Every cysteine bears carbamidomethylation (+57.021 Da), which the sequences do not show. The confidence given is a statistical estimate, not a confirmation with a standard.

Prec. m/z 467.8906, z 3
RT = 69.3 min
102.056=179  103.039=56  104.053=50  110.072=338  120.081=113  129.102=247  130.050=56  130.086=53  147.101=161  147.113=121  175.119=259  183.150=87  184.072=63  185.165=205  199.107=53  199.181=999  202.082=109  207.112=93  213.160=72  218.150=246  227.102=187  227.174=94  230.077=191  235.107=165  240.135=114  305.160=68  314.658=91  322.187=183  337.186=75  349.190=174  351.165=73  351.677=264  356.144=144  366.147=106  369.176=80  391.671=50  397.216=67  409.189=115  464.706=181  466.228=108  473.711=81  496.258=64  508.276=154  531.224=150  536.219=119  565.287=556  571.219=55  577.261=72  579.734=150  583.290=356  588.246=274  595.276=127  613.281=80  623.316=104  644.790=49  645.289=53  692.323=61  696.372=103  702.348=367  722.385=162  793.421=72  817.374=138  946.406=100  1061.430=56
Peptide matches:
* LINDEDHGWFR (99%)
Modifications: none
Theoretical neutral mass: 1400.6473 Da
Precursor mass error: +1.9 ppm
Share of listed intensity explained: 52%
Bond coverage: 9 of 10
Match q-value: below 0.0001
Measured neutral mass: 1400.650 Da
Order not shown by the fragments: G8-W9
Interpreted peaks:
| m/z | ion |
|---|---|
| 175.119 | y1 |
| 322.187 | y2 |
| 565.287 | y4 |
| 702.348 | y5 |
| 351.677 | y5²⁺ |
| 817.374 | y6 |
| 409.189 | y6²⁺ |
| 946.406 | y7 |
| 473.711 | y7²⁺ |
| 531.224 | y8²⁺ |
| 588.246 | y9²⁺ |
| 644.790 | y10²⁺ |
| 227.174 | b2 |
| 305.160 | y2-NH3 |
| 464.706 | y7-H2O²⁺ |
| 579.734 | y9-NH3²⁺ |
| 199.181 | a2 |
| 202.082 | int(ND-CO) |
| 230.077 | int(ND) |
| 102.056 | Imm-E |
| 110.072 | Imm-H |
| 120.081 | Imm-F |
| 645.289 | y10²⁺+i |

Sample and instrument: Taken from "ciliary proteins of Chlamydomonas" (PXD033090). Biological source: Chlamydomonas reinhardtii. Cilia isolated by pH shock deciliation and sucrose gradient; RIPA lysis, acetone precipitation, reduction/alkylation, trypsin digestion in SDC; nano-LC C18 (EASY-nLC1200) on Q Exactive HF-X, DDA top 20 HCD; label-free quantification. Sample conditions: strain: 21gr (CC-1690, mt+); genotype: wild type; material: cilia. Protein digestion was performed with trypsin. Peptides were fragmented with HCD.